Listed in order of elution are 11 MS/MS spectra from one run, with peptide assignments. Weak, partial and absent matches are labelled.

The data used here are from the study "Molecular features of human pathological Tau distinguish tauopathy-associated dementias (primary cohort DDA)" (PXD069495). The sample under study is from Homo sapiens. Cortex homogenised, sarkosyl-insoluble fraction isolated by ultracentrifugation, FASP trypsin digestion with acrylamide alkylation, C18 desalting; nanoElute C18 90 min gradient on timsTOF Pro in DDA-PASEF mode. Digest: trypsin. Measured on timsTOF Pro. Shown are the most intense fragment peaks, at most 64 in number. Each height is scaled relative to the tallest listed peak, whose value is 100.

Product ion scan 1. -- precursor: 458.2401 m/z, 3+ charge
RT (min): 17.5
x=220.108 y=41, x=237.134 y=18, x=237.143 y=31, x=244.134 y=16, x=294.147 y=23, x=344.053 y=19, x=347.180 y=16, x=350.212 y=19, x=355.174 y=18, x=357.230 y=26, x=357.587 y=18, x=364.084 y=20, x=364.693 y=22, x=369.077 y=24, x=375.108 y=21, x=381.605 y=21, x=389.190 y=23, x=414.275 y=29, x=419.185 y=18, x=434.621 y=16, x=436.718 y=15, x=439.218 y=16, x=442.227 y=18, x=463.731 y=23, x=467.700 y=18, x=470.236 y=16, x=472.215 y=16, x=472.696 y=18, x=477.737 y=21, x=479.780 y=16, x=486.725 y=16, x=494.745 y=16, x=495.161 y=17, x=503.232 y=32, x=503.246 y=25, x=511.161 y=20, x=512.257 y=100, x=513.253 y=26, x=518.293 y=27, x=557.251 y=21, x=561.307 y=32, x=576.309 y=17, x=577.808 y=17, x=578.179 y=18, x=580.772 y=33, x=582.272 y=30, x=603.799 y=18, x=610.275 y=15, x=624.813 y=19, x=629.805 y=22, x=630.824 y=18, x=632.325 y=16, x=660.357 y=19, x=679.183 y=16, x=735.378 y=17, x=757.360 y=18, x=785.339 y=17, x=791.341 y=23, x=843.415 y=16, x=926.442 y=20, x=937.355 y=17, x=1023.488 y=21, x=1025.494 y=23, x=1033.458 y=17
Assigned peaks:
582.272: y4
926.442: y7
463.731: y7(2+)
1023.488: y8
512.257: y8(2+)
580.772: y9(2+)
350.212: b3
503.246: y8-H2O(2+)
Proposed sequence: LVHPTDKFC[+71.0371]NK, 90%
Bond coverage: 4 of 10

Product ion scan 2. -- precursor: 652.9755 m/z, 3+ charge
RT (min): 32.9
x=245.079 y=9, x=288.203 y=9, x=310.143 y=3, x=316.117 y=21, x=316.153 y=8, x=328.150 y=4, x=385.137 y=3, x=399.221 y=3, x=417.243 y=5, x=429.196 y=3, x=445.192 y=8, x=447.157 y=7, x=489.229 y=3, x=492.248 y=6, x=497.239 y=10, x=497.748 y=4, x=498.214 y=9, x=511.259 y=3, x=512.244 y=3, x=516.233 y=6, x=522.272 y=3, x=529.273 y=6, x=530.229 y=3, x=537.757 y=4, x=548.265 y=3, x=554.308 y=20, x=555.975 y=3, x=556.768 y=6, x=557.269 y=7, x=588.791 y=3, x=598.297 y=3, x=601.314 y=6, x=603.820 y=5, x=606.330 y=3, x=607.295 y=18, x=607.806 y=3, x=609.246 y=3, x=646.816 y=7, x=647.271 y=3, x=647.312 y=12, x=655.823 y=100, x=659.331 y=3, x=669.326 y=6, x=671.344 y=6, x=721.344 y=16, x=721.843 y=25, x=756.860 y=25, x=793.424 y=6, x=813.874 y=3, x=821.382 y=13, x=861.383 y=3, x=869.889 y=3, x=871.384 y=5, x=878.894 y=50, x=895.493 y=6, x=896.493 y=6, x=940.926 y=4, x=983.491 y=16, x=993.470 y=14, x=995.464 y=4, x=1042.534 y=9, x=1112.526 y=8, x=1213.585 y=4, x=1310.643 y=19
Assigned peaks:
288.203: y2
417.243: y3
554.308: y4
669.326: y5
399.221: y6(2+)
983.491: y8
492.248: y8(2+)
1112.526: y9
556.768: y9(2+)
1213.585: y10
607.295: y10(2+)
1310.643: y11
655.823: y11(2+)
721.344: y12(2+)
756.860: y13(2+)
821.382: y14(2+)
878.894: y15(2+)
316.153: b3
445.192: b4
516.233: b5
647.271: b6
548.265: y9-NH3(2+)
598.297: y10-H2O(2+)
646.816: y11-H2O(2+)
647.312: y11-NH3(2+)
869.889: y15-H2O(2+)
498.214: b5-H2O
245.079: internal-DE
316.117: internal-DEA
328.150: internal-PTE
429.196: internal-LDEA
447.157: internal-DEAM
557.269: y9(2+) iso1
721.843: y12(2+) iso1
Proposed sequence: SLDEAMPTEGEKDHELR, 99%
Bond coverage: 13 of 16

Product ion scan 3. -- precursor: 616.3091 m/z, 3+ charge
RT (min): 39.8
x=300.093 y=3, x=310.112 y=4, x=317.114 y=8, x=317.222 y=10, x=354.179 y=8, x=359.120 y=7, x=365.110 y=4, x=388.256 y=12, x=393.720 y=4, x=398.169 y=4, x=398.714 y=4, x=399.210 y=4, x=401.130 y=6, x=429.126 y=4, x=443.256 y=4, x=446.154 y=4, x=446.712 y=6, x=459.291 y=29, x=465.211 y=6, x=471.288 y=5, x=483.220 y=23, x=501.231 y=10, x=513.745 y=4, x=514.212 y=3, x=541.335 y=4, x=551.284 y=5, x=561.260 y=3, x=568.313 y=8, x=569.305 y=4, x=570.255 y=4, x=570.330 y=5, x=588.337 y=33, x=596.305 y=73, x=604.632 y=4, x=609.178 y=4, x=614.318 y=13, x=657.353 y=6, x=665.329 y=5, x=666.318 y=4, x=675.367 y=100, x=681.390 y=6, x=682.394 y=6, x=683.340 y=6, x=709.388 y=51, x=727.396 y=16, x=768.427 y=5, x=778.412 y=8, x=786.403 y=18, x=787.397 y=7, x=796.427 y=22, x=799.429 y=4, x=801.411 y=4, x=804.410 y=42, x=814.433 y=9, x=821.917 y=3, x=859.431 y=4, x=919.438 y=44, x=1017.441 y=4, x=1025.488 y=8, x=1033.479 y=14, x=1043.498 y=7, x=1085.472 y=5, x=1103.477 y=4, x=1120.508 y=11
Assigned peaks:
317.222: y3
388.256: y4
459.291: y5
588.337: y6
675.367: y7
804.410: y8
919.438: y9
1033.479: y10
1120.508: y11
859.431: y17(2+)
501.231: b5
614.318: b6
727.396: b7
814.433: b8
1043.498: b10
570.330: y6-H2O
657.353: y7-H2O
786.403: y8-H2O
1103.477: y11-NH3
665.329: y13-NH3(2+)
821.917: y16-H2O(2+)
354.179: b4-H2O
483.220: b5-H2O
596.305: b6-H2O
709.388: b7-H2O
796.427: b8-H2O
398.714: b8-H2O(2+)
399.210: b8-NH3(2+)
1025.488: b10-H2O
513.745: b10-NH3(2+)
359.120: internal-NDE
446.154: internal-SNDE
Proposed sequence: EGGKELLSNDESEAAGLK, 99%
Bond coverage: 12 of 17

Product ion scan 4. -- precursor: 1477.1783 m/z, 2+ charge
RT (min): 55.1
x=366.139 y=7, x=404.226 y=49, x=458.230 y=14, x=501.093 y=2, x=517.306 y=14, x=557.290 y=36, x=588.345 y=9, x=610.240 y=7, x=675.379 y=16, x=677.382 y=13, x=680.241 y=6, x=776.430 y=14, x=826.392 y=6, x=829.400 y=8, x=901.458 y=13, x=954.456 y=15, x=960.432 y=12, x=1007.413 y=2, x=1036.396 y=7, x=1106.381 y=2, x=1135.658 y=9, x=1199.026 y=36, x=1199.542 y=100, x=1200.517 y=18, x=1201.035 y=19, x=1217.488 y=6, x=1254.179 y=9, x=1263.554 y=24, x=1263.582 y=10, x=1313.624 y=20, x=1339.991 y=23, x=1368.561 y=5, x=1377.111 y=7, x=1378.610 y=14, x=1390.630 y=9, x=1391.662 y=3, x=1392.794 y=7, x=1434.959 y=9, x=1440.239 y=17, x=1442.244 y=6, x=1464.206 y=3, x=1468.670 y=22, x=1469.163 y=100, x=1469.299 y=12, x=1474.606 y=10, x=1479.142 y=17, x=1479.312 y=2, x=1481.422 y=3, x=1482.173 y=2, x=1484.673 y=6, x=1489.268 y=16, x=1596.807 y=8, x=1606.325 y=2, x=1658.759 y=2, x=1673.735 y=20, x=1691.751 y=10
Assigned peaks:
404.226: y3
517.306: y4
588.345: y5
675.379: y6
776.430: y7
1390.630: y12
1199.026: y21(2+)
1377.111: y24(2+)
557.290: b5
826.392: b8
954.456: b9
1691.751: b15
1673.735: b15-H2O
1468.670: parent-NH3(2+)
Proposed sequence: VTEVQPGDQYSMEVQDENQTSAITQR, 90%
Bond coverage: 11 of 25

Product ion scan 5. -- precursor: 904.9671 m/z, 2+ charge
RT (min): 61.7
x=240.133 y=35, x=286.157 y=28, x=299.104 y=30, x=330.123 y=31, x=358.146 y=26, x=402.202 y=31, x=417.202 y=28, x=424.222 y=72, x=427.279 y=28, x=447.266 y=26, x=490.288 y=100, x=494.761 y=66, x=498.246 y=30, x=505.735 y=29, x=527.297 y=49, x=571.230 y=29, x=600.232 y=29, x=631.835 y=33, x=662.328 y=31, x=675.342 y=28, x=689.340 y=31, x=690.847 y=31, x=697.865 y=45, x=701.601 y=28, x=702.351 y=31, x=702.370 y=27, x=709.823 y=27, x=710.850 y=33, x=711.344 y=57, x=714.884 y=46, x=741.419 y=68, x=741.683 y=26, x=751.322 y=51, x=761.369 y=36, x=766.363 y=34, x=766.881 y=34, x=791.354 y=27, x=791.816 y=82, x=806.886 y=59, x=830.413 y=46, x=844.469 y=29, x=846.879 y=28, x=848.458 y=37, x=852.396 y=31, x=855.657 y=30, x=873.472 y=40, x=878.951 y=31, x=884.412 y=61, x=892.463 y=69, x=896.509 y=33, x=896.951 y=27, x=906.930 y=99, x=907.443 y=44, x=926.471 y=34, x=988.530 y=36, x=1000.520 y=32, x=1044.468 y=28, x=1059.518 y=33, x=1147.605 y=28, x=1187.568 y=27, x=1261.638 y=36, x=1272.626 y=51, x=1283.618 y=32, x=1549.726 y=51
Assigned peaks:
490.288: y4
662.328: y6
527.297: b4
741.419: b6
1000.520: b8
1147.605: b9
710.850: b12(2+)
1549.726: b13
1187.568: b10-NH3
766.363: b13-H2O(2+)
Proposed sequence: REIQTLMQFGDTEIK, 99%
Bond coverage: 7 of 14

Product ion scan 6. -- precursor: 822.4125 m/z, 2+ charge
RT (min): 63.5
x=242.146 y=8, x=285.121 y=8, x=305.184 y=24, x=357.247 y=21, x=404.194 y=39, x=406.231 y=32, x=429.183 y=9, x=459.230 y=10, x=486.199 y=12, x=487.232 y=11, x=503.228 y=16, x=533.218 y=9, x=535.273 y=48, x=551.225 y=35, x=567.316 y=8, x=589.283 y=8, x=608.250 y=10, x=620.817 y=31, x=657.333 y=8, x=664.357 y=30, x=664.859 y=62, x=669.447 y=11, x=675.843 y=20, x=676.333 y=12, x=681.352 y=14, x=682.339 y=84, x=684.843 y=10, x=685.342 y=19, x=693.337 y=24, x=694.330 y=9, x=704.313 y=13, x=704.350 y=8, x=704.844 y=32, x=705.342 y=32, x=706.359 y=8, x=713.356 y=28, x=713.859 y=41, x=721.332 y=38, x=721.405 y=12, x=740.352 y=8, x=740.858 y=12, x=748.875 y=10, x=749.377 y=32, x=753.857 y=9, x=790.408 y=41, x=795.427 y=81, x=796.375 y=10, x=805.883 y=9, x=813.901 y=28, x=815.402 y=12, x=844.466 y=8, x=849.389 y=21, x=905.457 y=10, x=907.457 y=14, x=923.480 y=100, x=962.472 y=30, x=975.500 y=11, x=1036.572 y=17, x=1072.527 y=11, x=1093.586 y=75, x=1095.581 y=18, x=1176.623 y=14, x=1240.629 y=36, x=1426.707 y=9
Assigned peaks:
305.184: y3
406.231: y4
535.273: y5
682.339: y6
795.427: y7
923.480: y8
1036.572: y9
1093.586: y10
1240.629: y11
620.817: y11(2+)
684.843: y12(2+)
713.356: y13(2+)
748.875: y14(2+)
404.194: b4
551.225: b5
608.250: b6
721.332: b7
849.389: b8
962.472: b9
905.457: y8-H2O
1176.623: y11-CH4SO
675.843: y12-H2O(2+)
676.333: y12-NH3(2+)
704.350: y13-H2O(2+)
704.844: y13-NH3(2+)
740.352: y14-NH3(2+)
487.232: b5-CH4SO
533.218: b5-H2O
657.333: b7-CH4SO
704.313: b7-NH3
693.337: a7
790.408: parent-CH4SO(2+)
813.901: parent-NH3(2+)
705.342: y13-NH3(2+) iso1
713.859: y13(2+) iso1
740.858: y14-NH3(2+) iso1
Proposed sequence: FAGQM[+15.9949]GIQLFETSAK, 99%
Bond coverage: 12 of 14

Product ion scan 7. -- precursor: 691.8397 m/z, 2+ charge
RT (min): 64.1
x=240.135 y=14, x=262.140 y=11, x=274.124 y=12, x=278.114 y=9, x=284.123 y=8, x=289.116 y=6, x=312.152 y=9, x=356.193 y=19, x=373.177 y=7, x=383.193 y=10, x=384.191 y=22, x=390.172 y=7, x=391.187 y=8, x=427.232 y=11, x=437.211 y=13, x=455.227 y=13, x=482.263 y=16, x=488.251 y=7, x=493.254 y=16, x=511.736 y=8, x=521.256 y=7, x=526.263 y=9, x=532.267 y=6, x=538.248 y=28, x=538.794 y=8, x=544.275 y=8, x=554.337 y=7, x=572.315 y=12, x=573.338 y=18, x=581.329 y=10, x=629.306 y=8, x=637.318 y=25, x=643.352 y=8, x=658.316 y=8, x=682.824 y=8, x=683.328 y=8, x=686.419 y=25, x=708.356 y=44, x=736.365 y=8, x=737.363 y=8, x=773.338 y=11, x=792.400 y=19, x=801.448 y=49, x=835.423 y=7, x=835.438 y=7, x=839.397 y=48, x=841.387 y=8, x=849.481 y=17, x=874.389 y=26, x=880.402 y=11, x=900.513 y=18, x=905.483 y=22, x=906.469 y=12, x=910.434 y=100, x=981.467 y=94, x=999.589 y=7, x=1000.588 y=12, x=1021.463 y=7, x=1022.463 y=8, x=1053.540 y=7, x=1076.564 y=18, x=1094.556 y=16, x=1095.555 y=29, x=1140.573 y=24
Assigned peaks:
437.211: y3
736.365: y6
835.438: y7
906.469: y8
390.172: b3
488.251: y9-H2O(2+)
629.306: b6-H2O
682.824: parent-H2O(2+)
683.328: parent-NH3(2+)
Proposed sequence: LEM[+15.9949]SAVADIFDR, 90%
Bond coverage: 5 of 11

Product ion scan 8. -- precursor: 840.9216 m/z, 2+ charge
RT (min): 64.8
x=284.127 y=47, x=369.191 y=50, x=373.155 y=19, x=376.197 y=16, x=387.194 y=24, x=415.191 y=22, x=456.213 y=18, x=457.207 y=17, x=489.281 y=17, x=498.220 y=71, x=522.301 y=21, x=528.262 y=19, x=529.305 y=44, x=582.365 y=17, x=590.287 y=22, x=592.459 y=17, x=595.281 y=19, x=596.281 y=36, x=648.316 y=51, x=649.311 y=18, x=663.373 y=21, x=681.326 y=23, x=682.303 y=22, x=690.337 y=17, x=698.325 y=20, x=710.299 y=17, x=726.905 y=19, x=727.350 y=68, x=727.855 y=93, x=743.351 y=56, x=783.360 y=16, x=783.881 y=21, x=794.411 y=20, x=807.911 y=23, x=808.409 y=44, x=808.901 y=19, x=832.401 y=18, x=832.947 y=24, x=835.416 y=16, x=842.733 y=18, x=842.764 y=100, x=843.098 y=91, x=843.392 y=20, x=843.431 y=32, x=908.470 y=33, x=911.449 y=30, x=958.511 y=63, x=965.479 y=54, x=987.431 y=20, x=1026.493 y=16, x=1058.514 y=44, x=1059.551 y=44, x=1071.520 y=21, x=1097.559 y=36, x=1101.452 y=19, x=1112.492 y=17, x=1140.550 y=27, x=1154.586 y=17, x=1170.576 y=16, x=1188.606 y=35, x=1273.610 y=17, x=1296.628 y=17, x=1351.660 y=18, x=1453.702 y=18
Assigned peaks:
489.281: y4
794.411: y7
908.470: y8
965.479: y9
1351.660: y13
387.194: b4
456.213: b5-H2O
698.325: b7-H2O
832.401: parent-NH3(2+)
Proposed sequence: ESIGSELGNSFASNIR, 90%
Bond coverage: 6 of 15

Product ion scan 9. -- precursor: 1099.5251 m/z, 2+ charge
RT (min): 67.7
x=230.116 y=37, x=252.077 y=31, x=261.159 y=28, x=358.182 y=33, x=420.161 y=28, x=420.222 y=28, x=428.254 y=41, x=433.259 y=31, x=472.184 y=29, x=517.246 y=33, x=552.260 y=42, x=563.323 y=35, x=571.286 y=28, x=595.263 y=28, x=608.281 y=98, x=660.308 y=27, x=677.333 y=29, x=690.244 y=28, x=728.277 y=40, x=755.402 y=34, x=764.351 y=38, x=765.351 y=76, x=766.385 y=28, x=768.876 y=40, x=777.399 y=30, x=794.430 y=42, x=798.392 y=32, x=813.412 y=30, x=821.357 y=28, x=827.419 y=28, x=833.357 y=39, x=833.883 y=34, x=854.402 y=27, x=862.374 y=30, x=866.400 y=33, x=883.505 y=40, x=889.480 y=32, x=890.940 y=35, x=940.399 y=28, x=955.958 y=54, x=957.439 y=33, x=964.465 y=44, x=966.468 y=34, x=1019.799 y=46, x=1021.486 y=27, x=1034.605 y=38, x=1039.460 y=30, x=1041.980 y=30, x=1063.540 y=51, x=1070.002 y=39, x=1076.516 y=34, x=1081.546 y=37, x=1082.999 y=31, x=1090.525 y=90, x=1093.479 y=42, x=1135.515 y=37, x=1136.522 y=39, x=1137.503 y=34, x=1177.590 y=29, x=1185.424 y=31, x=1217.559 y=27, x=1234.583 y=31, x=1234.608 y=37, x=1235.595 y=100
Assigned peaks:
420.222: y3
1021.486: y8
1135.515: y9
955.958: y17(2+)
764.351: b7
964.465: b9
1063.540: b10
1177.590: b11
1234.583: b12
833.357: b8-H2O
1217.559: b12-NH3
1090.525: parent-H2O(2+)
428.254: internal-QSIV
1136.522: y9 iso1
Proposed sequence: LC[+71.0371]GSGFQSIVNGC[+71.0371]QEIC[+71.0371]VK, 90%
Bond coverage: 7 of 18

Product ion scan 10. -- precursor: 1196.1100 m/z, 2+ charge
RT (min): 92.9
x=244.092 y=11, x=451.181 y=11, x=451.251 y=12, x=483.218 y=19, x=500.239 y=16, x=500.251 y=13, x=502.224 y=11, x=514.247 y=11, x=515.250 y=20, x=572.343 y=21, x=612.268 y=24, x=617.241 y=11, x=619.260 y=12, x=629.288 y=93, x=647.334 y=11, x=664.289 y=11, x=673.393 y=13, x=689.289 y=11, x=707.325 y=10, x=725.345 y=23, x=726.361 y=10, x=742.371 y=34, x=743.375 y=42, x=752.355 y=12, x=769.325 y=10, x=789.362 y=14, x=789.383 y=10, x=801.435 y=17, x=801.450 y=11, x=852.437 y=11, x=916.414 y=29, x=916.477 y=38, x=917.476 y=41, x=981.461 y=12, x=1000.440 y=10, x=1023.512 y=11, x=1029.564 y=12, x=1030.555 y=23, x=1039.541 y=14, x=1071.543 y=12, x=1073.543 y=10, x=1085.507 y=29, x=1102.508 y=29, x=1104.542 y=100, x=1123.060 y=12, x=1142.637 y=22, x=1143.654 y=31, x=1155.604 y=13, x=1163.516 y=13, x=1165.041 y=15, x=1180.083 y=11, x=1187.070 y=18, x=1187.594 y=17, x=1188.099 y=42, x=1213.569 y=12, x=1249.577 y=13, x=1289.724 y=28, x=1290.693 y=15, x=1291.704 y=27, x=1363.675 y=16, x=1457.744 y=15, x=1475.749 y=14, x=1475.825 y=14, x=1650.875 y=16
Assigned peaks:
673.393: y6
801.450: y7
916.477: y8
1029.564: y9
1142.637: y10
1289.724: y11
1475.825: y13
500.251: b5
629.288: b6
742.371: b7
916.414: b8
1102.508: b10
1249.577: b11
1475.749: b13
1073.543: y19-H2O(2+)
483.218: b5-NH3
612.268: b6-NH3
725.345: b7-NH3
1085.507: b10-NH3
1457.744: b13-H2O
1187.594: parent-NH3(2+)
917.476: y8 iso1
1188.099: parent-NH3(2+) iso1
Proposed sequence: NLSNAEIC[+71.0371]SVFLLDQNELVAK, 99%
Bond coverage: 10 of 20

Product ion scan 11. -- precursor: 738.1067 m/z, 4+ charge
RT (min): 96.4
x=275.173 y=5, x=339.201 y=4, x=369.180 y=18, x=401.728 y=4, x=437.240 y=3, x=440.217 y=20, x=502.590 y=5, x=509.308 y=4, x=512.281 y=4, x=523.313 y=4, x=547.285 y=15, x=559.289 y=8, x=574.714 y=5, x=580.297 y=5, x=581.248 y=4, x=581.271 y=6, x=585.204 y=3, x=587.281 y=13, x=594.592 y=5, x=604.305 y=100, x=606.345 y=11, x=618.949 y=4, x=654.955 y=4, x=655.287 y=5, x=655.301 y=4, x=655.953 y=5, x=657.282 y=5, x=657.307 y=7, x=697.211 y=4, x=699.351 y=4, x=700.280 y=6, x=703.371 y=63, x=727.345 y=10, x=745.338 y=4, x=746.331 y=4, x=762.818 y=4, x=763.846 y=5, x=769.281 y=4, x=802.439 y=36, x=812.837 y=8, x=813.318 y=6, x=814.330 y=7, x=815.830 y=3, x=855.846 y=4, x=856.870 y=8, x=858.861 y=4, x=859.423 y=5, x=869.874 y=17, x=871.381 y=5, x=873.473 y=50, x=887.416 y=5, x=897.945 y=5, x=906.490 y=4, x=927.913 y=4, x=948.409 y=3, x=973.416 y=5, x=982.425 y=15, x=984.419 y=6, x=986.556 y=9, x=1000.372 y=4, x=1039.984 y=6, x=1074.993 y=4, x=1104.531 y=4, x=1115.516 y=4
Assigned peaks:
703.371: y6
873.473: y8
437.240: y8(2+)
986.556: y9
Proposed sequence: [+42.0106]-M[+15.9949]PLLTQQIQDEDDQYSLVASLDNVR, 55%; or something else, 45%